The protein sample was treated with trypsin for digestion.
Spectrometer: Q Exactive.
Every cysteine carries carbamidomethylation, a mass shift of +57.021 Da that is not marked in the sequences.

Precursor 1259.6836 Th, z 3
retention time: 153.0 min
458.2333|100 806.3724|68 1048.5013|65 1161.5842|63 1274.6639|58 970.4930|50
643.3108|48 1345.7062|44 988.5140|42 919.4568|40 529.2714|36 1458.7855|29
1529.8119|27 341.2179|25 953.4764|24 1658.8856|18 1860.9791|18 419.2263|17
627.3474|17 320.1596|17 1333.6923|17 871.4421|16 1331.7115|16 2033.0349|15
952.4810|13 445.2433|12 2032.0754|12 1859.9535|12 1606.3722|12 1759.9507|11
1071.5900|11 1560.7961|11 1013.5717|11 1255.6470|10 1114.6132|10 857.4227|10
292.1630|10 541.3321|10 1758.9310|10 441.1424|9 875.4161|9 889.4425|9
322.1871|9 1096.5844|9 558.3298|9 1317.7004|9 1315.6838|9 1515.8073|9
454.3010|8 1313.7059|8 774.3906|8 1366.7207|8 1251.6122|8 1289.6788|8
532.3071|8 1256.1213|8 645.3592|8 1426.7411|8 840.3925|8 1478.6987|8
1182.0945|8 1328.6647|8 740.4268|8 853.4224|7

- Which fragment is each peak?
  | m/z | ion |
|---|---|
| 341.2179 | b3 |
| 445.2433 | int. VPTF |
| 454.3010 | b4 |
| 458.2333 | y4 |
| 529.2714 | y5 |
| 541.3321 | b5 |
| 558.3298 | int. PTFVL |
| 643.3108 | y6 |
| 645.3592 | int. PTFVLS |
| 806.3724 | y7 |
| 871.4421 | b8-H2O |
| 889.4425 | b8 |
| 919.4568 | y8 |
| 970.4930 | b9-H2O |
| 988.5140 | b9 |
| 1048.5013 | y9 |
| 1161.5842 | y10 |
| 1274.6639 | y11 |
| 1315.6838 | b12-H2O |
| 1328.6647 | y12-NH3 |
| 1333.6923 | b12 |
| 1345.7062 | y12 |
| 1458.7855 | y13 |
| 1529.8119 | y14 |
| 1758.9310 | y16 |
| 1859.9535 | y17 |
| 2032.0754 | y19 |

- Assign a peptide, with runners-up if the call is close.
  1) LLNLSCSTVPTFVLSITATTQALALIELYNAPEGR | high, 99%

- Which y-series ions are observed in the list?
  y4, y5, y6, y7, y8, y9, y10, y11, y12, y13, y14, y16, y17 and y19.

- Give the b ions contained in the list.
  b3, b4, b5, b8, b9 and b12.